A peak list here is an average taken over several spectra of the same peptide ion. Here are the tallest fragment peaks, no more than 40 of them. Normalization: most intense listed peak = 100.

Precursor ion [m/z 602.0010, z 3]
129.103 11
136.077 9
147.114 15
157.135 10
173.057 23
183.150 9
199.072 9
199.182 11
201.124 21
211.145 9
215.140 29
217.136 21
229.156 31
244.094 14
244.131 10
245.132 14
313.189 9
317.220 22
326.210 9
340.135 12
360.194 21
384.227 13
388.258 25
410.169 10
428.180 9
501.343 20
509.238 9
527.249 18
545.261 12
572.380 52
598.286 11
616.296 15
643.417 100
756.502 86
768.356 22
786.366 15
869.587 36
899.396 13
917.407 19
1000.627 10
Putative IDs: {"N[+0.9840]GATTVASTMIIAALAGIK": "high"}
PTMs: deamidation on N1
Elemental formula: C78H138N20O26S
Calculated monoisotopic mass: 1802.9812 Da
Intensity explained: 71%
Bond coverage: 13 of 18
Assigned peaks:
y1-H2O	129.10
y1	147.11
b2	173.06
int TV	201.12
int MI-CO	217.14
b3	244.09
int MI	245.13
int ALAG	313.19
y3	317.22
y4	388.26
b5-H2O	428.18
y5	501.34
b6-H2O	527.25
b6	545.26
y6	572.38
b7-H2O	598.29
b7	616.30
y7	643.42
y8	756.50
b9-H2O	786.37
y9	869.59
b10-H2O	917.41
y10	1000.63

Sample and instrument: Species: Escherichia coli. Ion dissociation was performed by HCD.